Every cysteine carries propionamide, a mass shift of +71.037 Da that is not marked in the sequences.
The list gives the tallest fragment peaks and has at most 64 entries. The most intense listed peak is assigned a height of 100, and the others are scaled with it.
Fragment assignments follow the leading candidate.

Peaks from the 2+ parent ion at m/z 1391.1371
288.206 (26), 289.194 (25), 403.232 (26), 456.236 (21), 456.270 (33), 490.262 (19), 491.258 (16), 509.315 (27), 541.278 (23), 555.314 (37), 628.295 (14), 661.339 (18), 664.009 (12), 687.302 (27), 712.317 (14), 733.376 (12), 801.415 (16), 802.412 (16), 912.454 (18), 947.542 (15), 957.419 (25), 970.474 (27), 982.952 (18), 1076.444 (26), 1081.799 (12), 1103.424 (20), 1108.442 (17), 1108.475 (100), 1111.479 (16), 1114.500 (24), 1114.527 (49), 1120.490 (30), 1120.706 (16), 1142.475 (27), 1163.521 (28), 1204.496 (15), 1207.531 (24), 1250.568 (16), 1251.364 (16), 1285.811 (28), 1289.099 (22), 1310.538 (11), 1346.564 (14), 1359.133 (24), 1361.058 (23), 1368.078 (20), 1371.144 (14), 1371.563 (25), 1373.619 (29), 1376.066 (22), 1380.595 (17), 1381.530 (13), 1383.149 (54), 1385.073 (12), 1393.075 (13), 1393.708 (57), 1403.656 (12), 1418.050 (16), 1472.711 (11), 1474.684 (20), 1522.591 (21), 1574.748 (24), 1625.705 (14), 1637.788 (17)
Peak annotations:
- 288.206: y2
- 403.232: y3
- 456.236: b5
- 490.262: y4
- 555.314: b6
- 661.339: y7
- 1108.475: y11
- 1163.521: y24++
- 1207.531: y12
- 1474.684: y15-H2O
- 1574.748: b17
Best match: SPVTAVSASETSGDIATVCDSAGGGSDLR
Assignment confidence: 0.90
PTMs: only the fixed ones
Formula: C111H185N33O48S
Precursor error: -6.3 ppm
Protein: Lysosomal-trafficking regulator (LYST, Q99698)

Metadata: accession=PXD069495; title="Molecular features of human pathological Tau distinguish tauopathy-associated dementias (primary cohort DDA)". The sample was obtained from Homo sapiens. Conditions of this sample: material: cerebral cortex; clinical group: chronic traumatic encephalopathy; extract: sarkosyl-insoluble fraction. Protease for the digest: trypsin. What were the spectra measured on? timsTOF Pro.